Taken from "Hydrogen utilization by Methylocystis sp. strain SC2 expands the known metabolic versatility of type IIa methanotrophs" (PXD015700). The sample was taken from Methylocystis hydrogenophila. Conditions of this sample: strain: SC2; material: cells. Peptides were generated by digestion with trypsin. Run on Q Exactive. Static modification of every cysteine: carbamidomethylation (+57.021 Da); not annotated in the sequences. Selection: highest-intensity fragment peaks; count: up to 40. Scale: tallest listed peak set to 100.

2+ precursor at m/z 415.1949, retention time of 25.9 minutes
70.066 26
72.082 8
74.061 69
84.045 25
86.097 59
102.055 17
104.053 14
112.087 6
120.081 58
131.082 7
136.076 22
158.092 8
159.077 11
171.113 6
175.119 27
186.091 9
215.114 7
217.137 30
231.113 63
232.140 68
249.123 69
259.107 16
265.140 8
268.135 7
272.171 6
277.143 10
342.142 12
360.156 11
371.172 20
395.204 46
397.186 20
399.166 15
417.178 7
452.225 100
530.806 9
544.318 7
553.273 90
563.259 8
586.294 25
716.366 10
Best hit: EFTGYGR, firm, 99%
Modifications: none; Share of listed intensity explained: 66%; Cleavages seen: 5 of 6; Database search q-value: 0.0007; Measured neutral mass: 828.375 Da; Order taken from the database: E1-F2
Peak labels: 175.119 (y1); 232.140 (y2); 395.204 (y3); 452.225 (y4); 553.273 (y5); 277.143 (y5^2+); 158.092 (y1-17); 215.114 (y2-17); 268.135 (y5-18^2+); 259.107 (b2-18); 360.156 (b3-18); 417.178 (b4-18); 102.055 (a1); 249.123 (a2); 131.082 (internal-TG-28); 159.077 (internal-TG); 74.061 (imm(T)); 84.045 (imm(E-18)); 112.087 (imm(R-17)); 120.081 (imm(F)); 136.076 (imm(Y))